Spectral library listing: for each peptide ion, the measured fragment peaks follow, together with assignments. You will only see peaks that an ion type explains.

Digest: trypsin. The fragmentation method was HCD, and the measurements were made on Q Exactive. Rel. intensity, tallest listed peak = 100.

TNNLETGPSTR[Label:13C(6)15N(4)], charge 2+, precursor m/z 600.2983
(102.056, 7) = immonium E; (157.097, 6) = int PS-28; (185.094, 6) = int PS; (185.128, 23) = y1; (198.088, 7) = b2-18
(199.072, 17) = b2-17; (200.139, 20) = int NL-28; (216.098, 100) = b2; (228.135, 19) = int NL; (229.095, 6) = int NN
(243.135, 5) = int LE; (312.131, 4) = b3-18; (313.114, 16) = b3-17; (330.140, 38) = b3; (443.226, 5) = b4
(470.261, 24) = y4; (527.284, 43) = y5; (628.331, 88) = y6; (739.364, 14) = y7-18; (757.372, 97) = y7
(827.387, 15) = b8; (870.463, 32) = y8; (984.497, 36) = y9
Confidence: secure

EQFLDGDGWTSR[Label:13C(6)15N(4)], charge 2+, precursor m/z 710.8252
(101.072, 12) = immonium Q; (102.056, 20) = a1; (120.081, 100) = immonium F; (185.127, 26) = y1; (230.113, 4) = a2
(240.098, 47) = b2-18; (241.081, 6) = b2-17; (258.109, 36) = b2; (272.160, 5) = y2; (373.208, 6) = y3
(376.187, 4) = int FLD; (387.166, 24) = b3-18; (405.176, 12) = b3; (616.312, 31) = y5; (731.335, 5) = y6
(788.358, 42) = y7; (903.380, 51) = y8; (1016.470, 26) = y9; (1163.544, 32) = y10
Confidence: secure